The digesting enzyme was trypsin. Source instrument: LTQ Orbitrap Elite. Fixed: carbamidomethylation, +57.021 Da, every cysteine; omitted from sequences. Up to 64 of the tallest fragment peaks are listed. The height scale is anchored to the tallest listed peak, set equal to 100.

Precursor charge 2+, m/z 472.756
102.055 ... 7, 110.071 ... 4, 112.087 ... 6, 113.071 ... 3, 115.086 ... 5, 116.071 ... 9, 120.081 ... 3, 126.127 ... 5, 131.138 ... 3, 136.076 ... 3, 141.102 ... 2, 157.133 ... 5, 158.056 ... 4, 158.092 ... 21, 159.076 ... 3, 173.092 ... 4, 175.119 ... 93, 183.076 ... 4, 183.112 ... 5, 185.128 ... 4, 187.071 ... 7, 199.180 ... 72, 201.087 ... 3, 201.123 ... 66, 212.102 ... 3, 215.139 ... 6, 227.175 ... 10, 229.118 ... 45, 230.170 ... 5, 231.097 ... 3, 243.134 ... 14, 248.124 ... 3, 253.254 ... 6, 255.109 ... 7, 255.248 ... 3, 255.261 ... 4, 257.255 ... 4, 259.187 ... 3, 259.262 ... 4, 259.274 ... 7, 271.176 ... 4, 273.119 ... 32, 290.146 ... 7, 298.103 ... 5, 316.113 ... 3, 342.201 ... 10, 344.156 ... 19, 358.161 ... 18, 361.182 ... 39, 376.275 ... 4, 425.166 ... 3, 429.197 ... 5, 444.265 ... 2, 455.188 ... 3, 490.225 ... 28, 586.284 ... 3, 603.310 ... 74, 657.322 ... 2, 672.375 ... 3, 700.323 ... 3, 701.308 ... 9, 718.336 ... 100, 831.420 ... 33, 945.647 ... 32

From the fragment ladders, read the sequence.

Neutral mass 943.497 Da (precursor m/z 472.756, 2+).

Starting from water plus a proton (19.018), the y series reads from the C-terminus:
y1 175.119: +156.101 = R
y2 290.146: +115.027 = D
y3 361.182: +71.036 = A
y4 490.225: +129.043 = E
y5 603.310: +113.085 = L/I
y6 718.336: +115.026 = D
y7 831.420: +113.084 = L/I
Delta (MH+ - last y): 113.08 = L/I

b-ion series, N-terminus onward, starting at 1.007 (a proton):
b2 227.175: +226.168 = tentatively L/I + L/I
b3 342.201: +115.026 = D

The matched sequence, LLDLEADR, has a theoretical mass of 943.497 Da. Caveat: nothing in these steps tells L from I.

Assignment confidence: confident, 99%
Peaks accounted for:
y1: 175.119
y2: 290.146
y3: 361.182
y4: 490.225
y5: 603.310
y6: 718.336
y7: 831.420
b2: 227.175
b3: 342.201
y1-NH3: 158.092
y2-NH3: 273.119
y3-NH3: 344.156
y5-NH3: 586.284
y6-H2O: 700.323
y6-NH3: 701.308
a2: 199.180
int. AD-CO: 159.076
int. EA-CO: 173.092
int. EA-H2O: 183.076
int. AD: 187.071
int. EA: 201.087
int. LD-CO: 201.123
int. LE-CO: 215.139
int. LD: 229.118
int. LE: 243.134
int. EAD-H2O: 298.103
int. EAD: 316.113
int. DLE: 358.161
int. DLEA: 429.197
immonium E: 102.055
immonium R-NH3: 112.087